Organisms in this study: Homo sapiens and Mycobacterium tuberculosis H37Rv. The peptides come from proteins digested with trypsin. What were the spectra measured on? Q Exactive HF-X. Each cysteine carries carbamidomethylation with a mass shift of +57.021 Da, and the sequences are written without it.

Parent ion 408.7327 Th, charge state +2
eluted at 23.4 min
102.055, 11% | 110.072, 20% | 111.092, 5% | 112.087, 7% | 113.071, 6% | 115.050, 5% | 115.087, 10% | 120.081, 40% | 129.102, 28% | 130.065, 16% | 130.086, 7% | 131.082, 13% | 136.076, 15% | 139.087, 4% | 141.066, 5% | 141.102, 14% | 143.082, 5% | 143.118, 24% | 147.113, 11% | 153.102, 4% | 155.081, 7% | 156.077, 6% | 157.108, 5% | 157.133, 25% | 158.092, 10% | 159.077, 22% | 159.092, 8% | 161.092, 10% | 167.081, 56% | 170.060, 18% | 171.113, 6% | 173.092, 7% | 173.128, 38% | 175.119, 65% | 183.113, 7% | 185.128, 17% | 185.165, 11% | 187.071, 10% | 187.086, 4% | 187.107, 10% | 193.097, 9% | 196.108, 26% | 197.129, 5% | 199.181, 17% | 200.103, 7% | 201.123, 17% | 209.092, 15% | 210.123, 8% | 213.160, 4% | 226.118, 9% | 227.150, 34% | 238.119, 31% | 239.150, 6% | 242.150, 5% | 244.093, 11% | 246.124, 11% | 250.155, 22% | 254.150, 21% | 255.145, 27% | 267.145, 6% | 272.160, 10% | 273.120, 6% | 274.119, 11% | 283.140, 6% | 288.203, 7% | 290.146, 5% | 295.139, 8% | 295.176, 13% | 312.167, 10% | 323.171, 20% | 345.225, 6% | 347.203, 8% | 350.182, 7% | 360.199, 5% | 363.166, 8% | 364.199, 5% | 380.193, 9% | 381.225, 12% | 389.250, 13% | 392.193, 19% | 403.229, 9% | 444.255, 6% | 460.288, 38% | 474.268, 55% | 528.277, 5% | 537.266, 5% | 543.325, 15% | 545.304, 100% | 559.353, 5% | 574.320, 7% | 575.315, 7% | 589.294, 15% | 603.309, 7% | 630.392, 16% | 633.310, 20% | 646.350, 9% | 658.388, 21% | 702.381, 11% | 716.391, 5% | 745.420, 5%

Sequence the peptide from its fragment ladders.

The precursor is at m/z 408.7327, its charge is 2+, and its neutral mass is 815.451 Da.

y ions read from the C-terminal end; the starting point is water plus a proton (19.018):
y1 175.119: +156.101 = R
y2 290.146: +115.027 = D
y3 403.229: +113.083 = L/I
y4 474.268: +71.039 = A
y5 545.304: +71.036 = A
y6 658.388: +113.084 = L/I
y7 745.420: +87.032 = S
MH+ minus the last y ion: 71.04 = A

From a start of one proton (1.007), the b ions read from the N-terminal end:
b2 159.077: +158.070 = a gap consistent with A + S, or G + T
b3 272.160: +113.083 = L/I

Spectrum assigned to ASIAALDR (calc. 815.450 Da). The steps do not tell L from I, so the letters chosen there are not shown by the ladders.

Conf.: very high, 99%
Peak identities: 112.087: Imm-R-NH3, 131.082: a2, 141.066: b2-H2O, 157.108: y1-H2O, 158.092: y1-NH3, 159.077: b2, 175.119: y1, 254.150: b3-H2O, 272.160: b3, 273.120: y2-NH3, 290.146: y2, 403.229: y3, 474.268: y4, 528.277: y5-NH3, 545.304: y5, 658.388: y6, 745.420: y7